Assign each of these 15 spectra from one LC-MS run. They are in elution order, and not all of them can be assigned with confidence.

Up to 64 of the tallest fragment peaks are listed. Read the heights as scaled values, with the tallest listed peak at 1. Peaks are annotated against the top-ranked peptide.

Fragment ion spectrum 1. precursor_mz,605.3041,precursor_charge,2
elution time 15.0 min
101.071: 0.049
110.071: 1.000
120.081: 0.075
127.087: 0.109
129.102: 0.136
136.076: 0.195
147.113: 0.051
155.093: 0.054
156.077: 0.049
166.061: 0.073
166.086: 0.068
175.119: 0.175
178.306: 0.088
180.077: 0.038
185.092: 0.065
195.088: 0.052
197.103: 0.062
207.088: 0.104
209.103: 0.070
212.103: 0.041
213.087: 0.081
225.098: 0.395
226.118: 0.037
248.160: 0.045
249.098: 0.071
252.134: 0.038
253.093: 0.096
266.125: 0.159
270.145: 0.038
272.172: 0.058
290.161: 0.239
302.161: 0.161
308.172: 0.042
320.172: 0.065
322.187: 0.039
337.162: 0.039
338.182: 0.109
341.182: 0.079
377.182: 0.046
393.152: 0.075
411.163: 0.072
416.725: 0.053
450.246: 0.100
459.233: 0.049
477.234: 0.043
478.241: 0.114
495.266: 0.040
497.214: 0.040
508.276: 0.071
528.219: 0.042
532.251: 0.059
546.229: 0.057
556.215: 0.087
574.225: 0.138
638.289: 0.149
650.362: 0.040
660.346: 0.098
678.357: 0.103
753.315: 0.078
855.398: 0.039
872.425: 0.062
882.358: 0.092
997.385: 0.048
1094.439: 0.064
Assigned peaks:
166.086 → y1
532.251 → y4
872.425 → y8
225.098 → b2
338.182 → b3
678.357 → b7
377.182 → y3-H2O
855.398 → y8-NH3
207.088 → b2-H2O
320.172 → b3-H2O
660.346 → b7-H2O
197.103 → a2
650.362 → a7
252.134 → internal-PTA-H2O
270.145 → internal-PTA
337.162 → internal-AHQ
341.182 → internal-PTAA
478.241 → internal-PTAAH
101.071 → imm Q
110.071 → imm H
120.081 → imm F
Peptide call: HSIPTAAHQTF
Conf.: possible, 55%
Other contenders: something unlisted [possible, 45%]

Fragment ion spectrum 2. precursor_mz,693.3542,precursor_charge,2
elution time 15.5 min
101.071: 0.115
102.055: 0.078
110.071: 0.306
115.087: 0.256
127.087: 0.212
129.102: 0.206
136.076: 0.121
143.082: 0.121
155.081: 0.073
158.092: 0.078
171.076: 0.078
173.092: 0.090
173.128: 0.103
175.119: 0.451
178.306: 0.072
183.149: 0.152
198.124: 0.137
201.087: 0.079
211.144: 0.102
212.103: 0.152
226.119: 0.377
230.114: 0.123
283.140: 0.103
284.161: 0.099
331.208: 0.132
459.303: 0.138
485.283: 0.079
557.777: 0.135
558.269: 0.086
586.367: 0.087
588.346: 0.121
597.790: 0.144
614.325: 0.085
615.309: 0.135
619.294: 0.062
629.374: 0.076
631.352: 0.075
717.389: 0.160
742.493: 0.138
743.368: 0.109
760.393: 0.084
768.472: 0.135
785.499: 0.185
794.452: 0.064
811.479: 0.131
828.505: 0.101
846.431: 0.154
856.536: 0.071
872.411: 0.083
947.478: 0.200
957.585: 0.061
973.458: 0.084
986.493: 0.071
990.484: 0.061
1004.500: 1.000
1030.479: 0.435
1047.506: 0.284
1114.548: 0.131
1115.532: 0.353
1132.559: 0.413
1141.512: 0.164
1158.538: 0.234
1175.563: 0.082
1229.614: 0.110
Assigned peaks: none made
Peptide call: unassigned

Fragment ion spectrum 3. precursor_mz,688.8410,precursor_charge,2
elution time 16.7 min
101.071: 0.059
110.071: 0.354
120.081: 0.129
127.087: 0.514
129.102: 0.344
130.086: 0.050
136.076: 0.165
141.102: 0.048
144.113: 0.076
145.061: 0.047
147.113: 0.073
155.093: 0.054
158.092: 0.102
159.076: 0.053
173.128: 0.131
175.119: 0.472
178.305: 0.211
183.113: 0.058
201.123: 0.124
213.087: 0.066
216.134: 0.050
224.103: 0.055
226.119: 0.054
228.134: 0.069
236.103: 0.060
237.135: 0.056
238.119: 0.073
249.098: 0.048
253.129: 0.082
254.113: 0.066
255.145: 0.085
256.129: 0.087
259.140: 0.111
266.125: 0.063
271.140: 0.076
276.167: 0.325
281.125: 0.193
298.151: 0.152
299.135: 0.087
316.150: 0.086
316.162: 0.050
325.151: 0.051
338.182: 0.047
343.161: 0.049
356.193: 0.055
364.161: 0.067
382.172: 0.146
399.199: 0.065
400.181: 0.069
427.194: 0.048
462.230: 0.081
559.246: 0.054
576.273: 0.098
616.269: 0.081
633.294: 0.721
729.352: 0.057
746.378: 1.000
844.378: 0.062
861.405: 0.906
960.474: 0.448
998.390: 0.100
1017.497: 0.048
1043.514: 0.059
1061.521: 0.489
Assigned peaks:
175.119 → y1
276.167 → y2
462.230 → y4
576.273 → y5
633.294 → y6
746.378 → y7
861.405 → y8
960.474 → y9
1061.521 → y10
145.061 → b2
316.162 → b3
158.092 → y1-NH3
259.140 → y2-NH3
559.246 → y5-NH3
616.269 → y6-NH3
729.352 → y7-NH3
844.378 → y8-NH3
1043.514 → y10-H2O
298.151 → b3-H2O
299.135 → b3-NH3
399.199 → b4-H2O
400.181 → b4-NH3
173.128 → internal-TV-CO
183.113 → internal-TV-H2O
201.123 → internal-TV
316.150 → internal-TVD
Peptide call: GSK[Carbamyl]TVDIGNGETR
Conf.: probable, 85%
Other contenders: something unlisted [unlikely, 15%]
Error: -1.3 ppm

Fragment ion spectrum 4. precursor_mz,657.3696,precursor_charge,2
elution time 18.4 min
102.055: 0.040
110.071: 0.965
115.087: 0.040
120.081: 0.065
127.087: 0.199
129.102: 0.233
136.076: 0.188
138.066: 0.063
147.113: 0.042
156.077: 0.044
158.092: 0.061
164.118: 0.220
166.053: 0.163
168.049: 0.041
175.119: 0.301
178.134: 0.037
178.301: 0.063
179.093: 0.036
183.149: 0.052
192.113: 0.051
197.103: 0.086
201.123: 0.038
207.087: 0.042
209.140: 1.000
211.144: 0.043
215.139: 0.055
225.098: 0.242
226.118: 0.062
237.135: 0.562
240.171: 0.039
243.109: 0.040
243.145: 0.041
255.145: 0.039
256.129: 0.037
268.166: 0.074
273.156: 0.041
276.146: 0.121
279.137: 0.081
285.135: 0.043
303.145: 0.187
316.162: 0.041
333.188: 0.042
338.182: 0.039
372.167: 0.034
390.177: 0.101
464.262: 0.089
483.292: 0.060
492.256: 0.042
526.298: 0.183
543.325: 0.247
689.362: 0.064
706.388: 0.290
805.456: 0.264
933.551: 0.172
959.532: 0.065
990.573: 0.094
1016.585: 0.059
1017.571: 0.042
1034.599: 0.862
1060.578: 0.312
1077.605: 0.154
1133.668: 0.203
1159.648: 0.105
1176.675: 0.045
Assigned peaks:
175.119 → y1
333.188 → y3
543.325 → y5
706.388 → y6
805.456 → y7
1077.605 → y9
1176.675 → y10
237.135 → b2
338.182 → b3
158.092 → y1-NH3
316.162 → y3-NH3
526.298 → y5-NH3
689.362 → y6-NH3
959.532 → y8-NH3
1060.578 → y9-NH3
1159.648 → y10-NH3
492.256 → b4-NH3
209.140 → a2
183.149 → internal-PL-CO
201.123 → internal-VT
211.144 → internal-PL
255.145 → internal-TK[Carbamyl]-H2O
268.166 → internal-PLG
273.156 → internal-TK[Carbamyl]
110.071 → imm H
136.076 → imm Y
Peptide call: HVTK[Carbamyl]VYPLGTR
Conf.: probable, 90%
Other contenders: none
Error: -0.4 ppm

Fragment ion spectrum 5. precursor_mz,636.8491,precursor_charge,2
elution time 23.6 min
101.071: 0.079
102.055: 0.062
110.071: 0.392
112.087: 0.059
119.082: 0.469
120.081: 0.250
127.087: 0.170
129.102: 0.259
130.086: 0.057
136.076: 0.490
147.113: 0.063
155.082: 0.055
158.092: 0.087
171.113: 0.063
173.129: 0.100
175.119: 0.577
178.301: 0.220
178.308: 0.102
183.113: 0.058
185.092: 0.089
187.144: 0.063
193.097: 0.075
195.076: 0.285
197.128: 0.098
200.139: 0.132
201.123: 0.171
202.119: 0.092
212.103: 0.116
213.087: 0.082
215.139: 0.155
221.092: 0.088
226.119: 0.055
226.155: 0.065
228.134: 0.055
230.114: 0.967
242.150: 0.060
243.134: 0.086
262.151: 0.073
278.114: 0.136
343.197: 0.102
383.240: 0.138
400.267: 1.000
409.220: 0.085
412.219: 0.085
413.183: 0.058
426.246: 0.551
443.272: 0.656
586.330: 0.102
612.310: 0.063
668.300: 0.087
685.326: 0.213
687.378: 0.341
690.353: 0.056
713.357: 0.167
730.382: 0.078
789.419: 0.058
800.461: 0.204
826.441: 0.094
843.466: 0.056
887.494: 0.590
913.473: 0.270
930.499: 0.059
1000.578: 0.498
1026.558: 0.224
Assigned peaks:
175.119 → y1
443.272 → y3
730.382 → y6
843.466 → y7
930.499 → y8
586.330 → y10++
230.114 → b2
343.197 → b3
158.092 → y1-NH3
426.246 → y3-NH3
612.310 → y5-NH3
713.357 → y6-NH3
826.441 → y7-NH3
913.473 → y8-NH3
1026.558 → y9-NH3
212.103 → b2-H2O
213.087 → b2-NH3
412.219 → b4-H2O
202.119 → a2
101.071 → imm Q
112.087 → imm R-NH3
Peptide call: TQLSLTADPK[Carbamyl]R
Conf.: possible, 45%
Other contenders: something unlisted [possible, 55%]

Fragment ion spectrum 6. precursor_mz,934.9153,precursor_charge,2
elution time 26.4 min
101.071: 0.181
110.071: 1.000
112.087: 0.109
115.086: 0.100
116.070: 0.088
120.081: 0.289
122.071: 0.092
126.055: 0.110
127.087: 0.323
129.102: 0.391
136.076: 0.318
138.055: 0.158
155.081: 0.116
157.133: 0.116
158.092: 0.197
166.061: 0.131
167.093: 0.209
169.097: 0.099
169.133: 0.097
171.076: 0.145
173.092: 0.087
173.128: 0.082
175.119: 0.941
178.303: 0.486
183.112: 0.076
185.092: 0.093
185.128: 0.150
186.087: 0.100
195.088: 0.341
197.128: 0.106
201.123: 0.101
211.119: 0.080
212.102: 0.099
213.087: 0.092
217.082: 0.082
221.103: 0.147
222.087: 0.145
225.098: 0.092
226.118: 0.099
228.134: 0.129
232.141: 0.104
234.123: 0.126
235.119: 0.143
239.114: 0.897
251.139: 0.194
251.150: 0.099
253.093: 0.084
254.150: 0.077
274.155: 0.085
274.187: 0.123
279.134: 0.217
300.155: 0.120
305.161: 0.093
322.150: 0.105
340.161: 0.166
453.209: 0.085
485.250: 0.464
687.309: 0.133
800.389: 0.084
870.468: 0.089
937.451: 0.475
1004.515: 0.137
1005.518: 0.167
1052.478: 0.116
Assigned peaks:
175.119 → y1
485.250 → y3
687.309 → y5
800.389 → y6
937.451 → y7
1052.478 → y8
239.114 → b2
340.161 → b3
158.092 → y1-NH3
305.161 → y2-NH3
221.103 → b2-H2O
322.150 → b3-H2O
211.119 → a2
155.081 → internal-TA-H2O
173.092 → internal-TA
173.128 → internal-IS-CO
183.112 → internal-IS-H2O
201.123 → internal-IS
225.098 → internal-DH-CO
251.150 → internal-HI
253.093 → internal-DH
453.209 → internal-DHIS
101.071 → imm Q
110.071 → imm H
112.087 → imm R-NH3
120.081 → imm F
136.076 → imm Y
Peptide call: THTAQYDDHISDYFR
Conf.: confident, 99%
Other contenders: none
Error: +1.9 ppm

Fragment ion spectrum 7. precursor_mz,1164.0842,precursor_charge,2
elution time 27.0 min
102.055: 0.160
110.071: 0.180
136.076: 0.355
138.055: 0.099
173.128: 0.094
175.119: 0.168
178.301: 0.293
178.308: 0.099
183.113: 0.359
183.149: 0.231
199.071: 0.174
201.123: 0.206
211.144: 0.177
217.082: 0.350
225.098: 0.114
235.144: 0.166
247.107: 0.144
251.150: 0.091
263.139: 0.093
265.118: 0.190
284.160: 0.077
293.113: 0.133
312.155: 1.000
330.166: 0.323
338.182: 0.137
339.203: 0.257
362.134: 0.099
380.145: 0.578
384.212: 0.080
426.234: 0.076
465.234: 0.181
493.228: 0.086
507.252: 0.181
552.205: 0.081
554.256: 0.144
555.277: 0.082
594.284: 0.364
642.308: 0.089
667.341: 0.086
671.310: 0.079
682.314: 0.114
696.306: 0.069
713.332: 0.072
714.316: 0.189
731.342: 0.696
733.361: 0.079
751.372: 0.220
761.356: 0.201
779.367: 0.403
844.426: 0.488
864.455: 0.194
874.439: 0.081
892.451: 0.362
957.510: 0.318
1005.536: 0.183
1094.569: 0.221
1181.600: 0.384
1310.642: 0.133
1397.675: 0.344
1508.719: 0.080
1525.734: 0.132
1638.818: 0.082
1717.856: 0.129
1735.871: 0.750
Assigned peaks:
175.119 → y1
507.252 → y5
594.284 → y6
731.342 → y7
844.426 → y8
957.510 → y9
1094.569 → y10
1181.600 → y11
1310.642 → y12
1397.675 → y13
1525.734 → y14
1638.818 → y15
1735.871 → y16
201.123 → b2
330.166 → b3
493.228 → b4
713.332 → y7-H2O
714.316 → y7-NH3
1508.719 → y14-NH3
1717.856 → y16-H2O
183.113 → b2-H2O
312.155 → b3-H2O
173.128 → a2
465.234 → a4
183.149 → internal-PL-CO
199.071 → internal-SE-H2O
211.144 → internal-PL
217.082 → internal-SE
225.098 → internal-SH
235.144 → internal-YV-CO
251.150 → internal-HL
263.139 → internal-YV
265.118 → internal-EY-CO
293.113 → internal-EY
338.182 → internal-SHL
339.203 → internal-PLQ
362.134 → internal-SEY-H2O
380.145 → internal-SEY
426.234 → internal-PLQS
555.277 → internal-PLQSE
642.308 → internal-PLQSES
102.055 → imm E
110.071 → imm H
136.076 → imm Y
Peptide call: ISEYVPLQSESHLIHSGSTSR
Conf.: confident, 99%
Other contenders: none
Error: -0.6 ppm

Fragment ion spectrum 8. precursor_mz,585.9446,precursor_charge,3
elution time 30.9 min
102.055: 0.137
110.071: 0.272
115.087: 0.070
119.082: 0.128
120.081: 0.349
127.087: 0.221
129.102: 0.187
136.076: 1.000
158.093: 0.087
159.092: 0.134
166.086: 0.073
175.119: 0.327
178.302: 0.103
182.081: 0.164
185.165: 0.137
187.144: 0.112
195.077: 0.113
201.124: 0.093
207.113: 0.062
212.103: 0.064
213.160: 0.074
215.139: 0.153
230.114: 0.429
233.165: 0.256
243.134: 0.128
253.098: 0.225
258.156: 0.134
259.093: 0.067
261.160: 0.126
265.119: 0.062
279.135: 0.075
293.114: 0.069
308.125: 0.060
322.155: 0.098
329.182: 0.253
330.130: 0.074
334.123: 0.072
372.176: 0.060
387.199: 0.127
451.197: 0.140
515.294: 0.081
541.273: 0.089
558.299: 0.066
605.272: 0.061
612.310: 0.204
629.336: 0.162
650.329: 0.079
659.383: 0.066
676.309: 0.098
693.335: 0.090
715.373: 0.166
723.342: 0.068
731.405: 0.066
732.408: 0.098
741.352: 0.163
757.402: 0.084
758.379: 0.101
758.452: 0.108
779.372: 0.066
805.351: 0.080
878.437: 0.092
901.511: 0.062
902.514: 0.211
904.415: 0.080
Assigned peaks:
175.119 → y1
322.155 → y2
451.197 → y3
693.335 → y5
230.114 → b2
329.182 → b3
158.093 → y1-NH3
258.156 → y2-CH4SO
387.199 → y3-CH4SO
558.299 → y4-CH4SO
605.272 → y4-NH3
629.336 → y5-CH4SO
676.309 → y5-NH3
758.379 → y6-CH4SO
805.351 → y6-NH3
212.103 → b2-H2O
330.130 → internal-EEA
372.176 → internal-IEE
102.055 → imm E
136.076 → imm Y
Peptide call: TQVIEEAYEAK[Carbamyl]EM[Oxidation]R
Conf.: possible, 40%
Other contenders: something unlisted [possible, 60%]

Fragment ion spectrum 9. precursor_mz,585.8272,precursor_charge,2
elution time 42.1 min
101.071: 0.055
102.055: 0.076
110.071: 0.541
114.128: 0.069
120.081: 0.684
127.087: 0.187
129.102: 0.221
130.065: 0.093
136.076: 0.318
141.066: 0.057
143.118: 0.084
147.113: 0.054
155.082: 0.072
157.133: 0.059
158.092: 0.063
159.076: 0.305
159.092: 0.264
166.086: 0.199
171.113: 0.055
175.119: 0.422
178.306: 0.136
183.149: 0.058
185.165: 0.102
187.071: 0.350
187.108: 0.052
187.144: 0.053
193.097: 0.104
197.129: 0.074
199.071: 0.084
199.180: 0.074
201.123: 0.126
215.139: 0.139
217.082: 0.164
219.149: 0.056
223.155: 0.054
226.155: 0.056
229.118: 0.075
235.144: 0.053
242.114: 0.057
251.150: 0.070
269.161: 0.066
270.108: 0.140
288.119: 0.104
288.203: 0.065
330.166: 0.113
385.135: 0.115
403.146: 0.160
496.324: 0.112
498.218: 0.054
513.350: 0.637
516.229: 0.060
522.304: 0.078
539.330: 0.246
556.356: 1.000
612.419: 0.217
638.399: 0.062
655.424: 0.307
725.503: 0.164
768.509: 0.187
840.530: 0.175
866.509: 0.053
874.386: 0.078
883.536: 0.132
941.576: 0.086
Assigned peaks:
175.119 → y1
288.203 → y2
556.356 → y4
655.424 → y5
768.509 → y6
883.536 → y7
187.071 → b2
288.119 → b3
403.146 → b4
516.229 → b5
158.092 → y1-NH3
539.330 → y4-NH3
638.399 → y5-NH3
866.509 → y7-NH3
270.108 → b3-H2O
385.135 → b4-H2O
498.218 → b5-H2O
159.076 → a2
330.166 → internal-TDL
Peptide call: DATDLVPK[Carbamyl]LR
Conf.: probable, 85%
Other contenders: something unlisted [unlikely, 15%]
Error: -0.5 ppm

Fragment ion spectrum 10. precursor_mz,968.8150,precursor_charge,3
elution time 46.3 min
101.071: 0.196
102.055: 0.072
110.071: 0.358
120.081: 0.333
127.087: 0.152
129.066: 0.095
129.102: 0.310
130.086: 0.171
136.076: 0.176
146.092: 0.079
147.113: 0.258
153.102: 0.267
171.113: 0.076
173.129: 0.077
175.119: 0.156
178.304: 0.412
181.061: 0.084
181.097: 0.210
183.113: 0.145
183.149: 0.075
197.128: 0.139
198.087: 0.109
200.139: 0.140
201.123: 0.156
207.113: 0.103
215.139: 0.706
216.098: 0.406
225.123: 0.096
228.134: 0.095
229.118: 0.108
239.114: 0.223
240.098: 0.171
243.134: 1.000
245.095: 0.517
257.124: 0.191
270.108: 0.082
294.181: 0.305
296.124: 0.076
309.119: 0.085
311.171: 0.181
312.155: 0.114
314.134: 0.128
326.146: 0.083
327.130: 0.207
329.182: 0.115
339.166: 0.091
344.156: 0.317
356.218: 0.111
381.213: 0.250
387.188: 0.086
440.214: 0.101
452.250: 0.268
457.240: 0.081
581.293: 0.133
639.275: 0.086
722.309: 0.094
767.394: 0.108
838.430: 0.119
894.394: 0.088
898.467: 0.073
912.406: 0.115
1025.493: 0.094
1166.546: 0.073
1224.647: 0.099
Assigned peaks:
147.113 → y1
294.181 → y2
381.213 → y3
452.250 → y4
581.293 → y5
767.394 → y7
838.430 → y8
1224.647 → y12
243.134 → b2
356.218 → b3
129.102 → y1-H2O
130.086 → y1-NH3
225.123 → b2-H2O
1025.493 → b9-NH3
215.139 → a2
296.124 → internal-PTD-H2O
311.171 → internal-LSQ-H2O
314.134 → internal-PTD
326.146 → internal-STH
329.182 → internal-LSQ
344.156 → internal-SQQ
387.188 → internal-ASVE
457.240 → internal-LSQQ
639.275 → internal-PTDSTH
101.071 → imm Q
102.055 → imm E
110.071 → imm H
120.081 → imm F
Peptide call: IELSQQVPM[Oxidation]PTDSTHTTAIASVEASFK
Conf.: probable, 85%
Other contenders: something unlisted [unlikely, 15%]
Error: +0.3 ppm

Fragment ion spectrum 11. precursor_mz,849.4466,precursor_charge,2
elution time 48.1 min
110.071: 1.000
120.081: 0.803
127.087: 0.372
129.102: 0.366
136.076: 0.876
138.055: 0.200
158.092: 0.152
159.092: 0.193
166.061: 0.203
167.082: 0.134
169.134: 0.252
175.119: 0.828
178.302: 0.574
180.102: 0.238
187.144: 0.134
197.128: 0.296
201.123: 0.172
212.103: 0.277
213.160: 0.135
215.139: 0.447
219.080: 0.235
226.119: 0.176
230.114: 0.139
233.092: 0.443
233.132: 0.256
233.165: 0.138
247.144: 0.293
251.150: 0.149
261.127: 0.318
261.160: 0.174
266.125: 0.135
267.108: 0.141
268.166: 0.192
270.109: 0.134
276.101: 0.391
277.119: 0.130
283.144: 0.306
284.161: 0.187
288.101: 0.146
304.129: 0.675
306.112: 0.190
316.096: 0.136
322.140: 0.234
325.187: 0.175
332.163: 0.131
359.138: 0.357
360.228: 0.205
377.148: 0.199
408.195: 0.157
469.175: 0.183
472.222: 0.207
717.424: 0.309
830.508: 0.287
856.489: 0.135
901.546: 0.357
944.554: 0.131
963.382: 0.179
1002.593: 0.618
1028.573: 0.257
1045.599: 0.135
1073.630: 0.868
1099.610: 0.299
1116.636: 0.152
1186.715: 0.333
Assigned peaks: none made
Peptide call: no peptide assigned

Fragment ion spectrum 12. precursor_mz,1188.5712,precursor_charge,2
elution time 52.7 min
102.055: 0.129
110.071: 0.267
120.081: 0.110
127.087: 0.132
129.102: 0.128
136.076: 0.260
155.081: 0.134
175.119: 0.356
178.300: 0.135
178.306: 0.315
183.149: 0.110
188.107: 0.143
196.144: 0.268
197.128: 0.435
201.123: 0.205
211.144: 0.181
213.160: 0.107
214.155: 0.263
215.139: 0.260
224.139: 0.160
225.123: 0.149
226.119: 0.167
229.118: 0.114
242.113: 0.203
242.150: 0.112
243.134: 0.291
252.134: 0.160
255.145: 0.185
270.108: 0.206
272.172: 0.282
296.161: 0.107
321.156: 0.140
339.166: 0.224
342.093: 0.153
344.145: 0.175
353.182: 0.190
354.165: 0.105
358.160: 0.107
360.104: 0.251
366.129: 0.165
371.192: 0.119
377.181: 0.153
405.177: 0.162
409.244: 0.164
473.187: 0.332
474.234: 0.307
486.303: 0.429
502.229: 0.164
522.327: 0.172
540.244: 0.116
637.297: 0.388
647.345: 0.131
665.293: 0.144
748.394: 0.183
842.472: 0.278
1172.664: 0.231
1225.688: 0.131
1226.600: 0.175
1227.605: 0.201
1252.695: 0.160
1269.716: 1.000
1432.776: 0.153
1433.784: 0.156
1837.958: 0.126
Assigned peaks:
175.119 → y1
272.172 → y2
486.303 → y4
842.472 → y8
243.134 → b2
358.160 → b3
473.187 → b4
255.145 → y2-NH3
1226.600 → y12-CH4SO
225.123 → b2-H2O
215.139 → a2
242.150 → internal-LAG
342.093 → internal-EDN[Deamidated]-H2O
344.145 → internal-DN[Deamidated]I
360.104 → internal-EDN[Deamidated]
102.055 → imm E
1227.605 → y12-CH4SO 13C
Peptide call: IEDN[Deamidated]IVITADGM[Oxidation]EDLAGDTIPR selected as M+1
Conf.: possible, 40%
Other contenders: something unlisted [possible, 60%]

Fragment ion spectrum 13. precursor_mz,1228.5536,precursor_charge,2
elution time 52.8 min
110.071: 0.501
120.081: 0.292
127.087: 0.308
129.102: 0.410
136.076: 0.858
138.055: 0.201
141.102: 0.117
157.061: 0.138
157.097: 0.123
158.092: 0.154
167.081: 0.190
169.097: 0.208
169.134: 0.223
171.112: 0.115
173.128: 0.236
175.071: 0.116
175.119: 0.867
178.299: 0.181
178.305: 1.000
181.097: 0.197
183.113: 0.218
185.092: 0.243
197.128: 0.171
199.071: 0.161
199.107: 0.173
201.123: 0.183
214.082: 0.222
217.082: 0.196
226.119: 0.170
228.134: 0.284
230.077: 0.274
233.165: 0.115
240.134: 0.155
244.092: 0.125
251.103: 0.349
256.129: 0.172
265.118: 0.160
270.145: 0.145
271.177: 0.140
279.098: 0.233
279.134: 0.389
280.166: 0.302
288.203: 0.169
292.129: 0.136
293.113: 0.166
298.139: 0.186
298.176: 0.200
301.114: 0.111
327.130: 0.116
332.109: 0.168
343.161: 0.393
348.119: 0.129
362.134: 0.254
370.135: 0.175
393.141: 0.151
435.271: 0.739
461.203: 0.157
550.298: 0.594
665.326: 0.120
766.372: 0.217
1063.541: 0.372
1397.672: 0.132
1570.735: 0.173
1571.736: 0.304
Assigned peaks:
175.119 → y1
288.203 → y2
435.271 → y3
550.298 → y4
665.326 → y5
766.372 → y6
1063.541 → y9
228.134 → b2
343.161 → b3
158.092 → y1-NH3
271.177 → y2-NH3
1570.735 → y14-CH4SO
280.166 → internal-PTV-H2O
298.176 → internal-PTV
332.109 → internal-TDD
393.141 → internal-NDY
120.081 → imm F
136.076 → imm Y
1571.736 → y14-CH4SO 13C
Peptide call: INDYDTVSSSM[Oxidation]YPTVTDDFLR selected as M+1
Conf.: probable, 90%
Other contenders: none

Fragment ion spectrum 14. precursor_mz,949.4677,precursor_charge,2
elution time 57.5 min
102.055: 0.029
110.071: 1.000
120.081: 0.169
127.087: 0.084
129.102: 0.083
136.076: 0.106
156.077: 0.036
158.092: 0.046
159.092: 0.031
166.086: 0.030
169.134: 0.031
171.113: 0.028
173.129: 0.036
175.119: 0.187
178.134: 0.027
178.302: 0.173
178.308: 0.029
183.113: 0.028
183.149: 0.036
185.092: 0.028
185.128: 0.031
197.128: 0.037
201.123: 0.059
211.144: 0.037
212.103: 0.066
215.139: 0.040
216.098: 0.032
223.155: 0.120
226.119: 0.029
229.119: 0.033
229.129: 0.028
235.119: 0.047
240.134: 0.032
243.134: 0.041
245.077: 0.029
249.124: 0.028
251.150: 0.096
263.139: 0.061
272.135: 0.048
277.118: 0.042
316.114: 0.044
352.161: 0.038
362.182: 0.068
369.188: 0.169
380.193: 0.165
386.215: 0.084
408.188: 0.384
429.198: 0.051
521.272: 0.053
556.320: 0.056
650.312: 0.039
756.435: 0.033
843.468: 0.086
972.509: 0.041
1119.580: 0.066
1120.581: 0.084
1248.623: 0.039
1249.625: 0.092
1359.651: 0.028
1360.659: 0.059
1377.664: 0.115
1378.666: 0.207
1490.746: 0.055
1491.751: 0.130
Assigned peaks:
175.119 → y1
386.215 → y3
556.320 → y5
756.435 → y7
843.468 → y8
972.509 → y9
1119.580 → y10
1248.623 → y11
1377.664 → y12
1490.746 → y13
408.188 → b3
521.272 → b4
650.312 → b5
158.092 → y1-NH3
272.135 → y2-NH3
369.188 → y3-NH3
1359.651 → y12-H2O
243.134 → a2
380.193 → a3
171.113 → internal-LG
173.129 → internal-SL-CO
183.113 → internal-SL-H2O
183.149 → internal-LP-CO
201.123 → internal-SL
211.144 → internal-LP
212.103 → internal-PN
223.155 → internal-LH-CO
249.124 → internal-EF-CO
251.150 → internal-LH
277.118 → internal-EF
102.055 → imm E
110.071 → imm H
120.081 → imm F
1120.581 → y10 13C
Peptide call: [Formyl]-ELHIEEFESSLGLPNR
Conf.: likely, 80%
Other contenders: something unlisted [unlikely, 20%]

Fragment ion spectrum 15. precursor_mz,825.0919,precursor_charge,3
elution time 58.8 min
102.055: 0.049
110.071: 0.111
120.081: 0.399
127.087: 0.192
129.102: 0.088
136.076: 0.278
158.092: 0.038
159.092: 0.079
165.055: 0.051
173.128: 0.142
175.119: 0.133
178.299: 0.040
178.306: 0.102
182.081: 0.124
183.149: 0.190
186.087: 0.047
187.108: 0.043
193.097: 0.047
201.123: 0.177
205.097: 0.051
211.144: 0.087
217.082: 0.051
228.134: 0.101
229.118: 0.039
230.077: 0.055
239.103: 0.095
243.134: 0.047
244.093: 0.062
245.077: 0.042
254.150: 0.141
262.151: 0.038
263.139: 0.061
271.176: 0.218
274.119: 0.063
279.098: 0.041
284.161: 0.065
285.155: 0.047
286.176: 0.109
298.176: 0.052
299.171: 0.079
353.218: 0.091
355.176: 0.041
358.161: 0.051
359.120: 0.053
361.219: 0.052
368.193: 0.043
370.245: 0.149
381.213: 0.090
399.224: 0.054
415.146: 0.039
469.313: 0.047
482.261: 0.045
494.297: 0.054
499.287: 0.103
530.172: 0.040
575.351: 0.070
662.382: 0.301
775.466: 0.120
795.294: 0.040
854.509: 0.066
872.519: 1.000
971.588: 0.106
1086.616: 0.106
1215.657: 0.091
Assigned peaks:
175.119 → y1
262.151 → y2
361.219 → y3
575.351 → y5
662.382 → y6
775.466 → y7
872.519 → y8
971.588 → y9
1086.616 → y10
1215.657 → y11
201.123 → b2
499.287 → b5
158.092 → y1-NH3
854.509 → y8-H2O
482.261 → b5-NH3
173.128 → a2
285.155 → internal-NAV
298.176 → internal-PIS
299.171 → internal-INA
358.161 → internal-DIE
399.224 → internal-PIST
102.055 → imm E
Peptide call: SLINAVDDTTDIEDVPISTIVSR
Conf.: confident, 99%
Other contenders: none
Error: -2.3 ppm

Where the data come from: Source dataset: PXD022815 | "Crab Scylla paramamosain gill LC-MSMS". Sampled organism(s): Scylla paramamosain. For digestion, trypsin was used. Acquired on Orbitrap Fusion Lumos with HCD.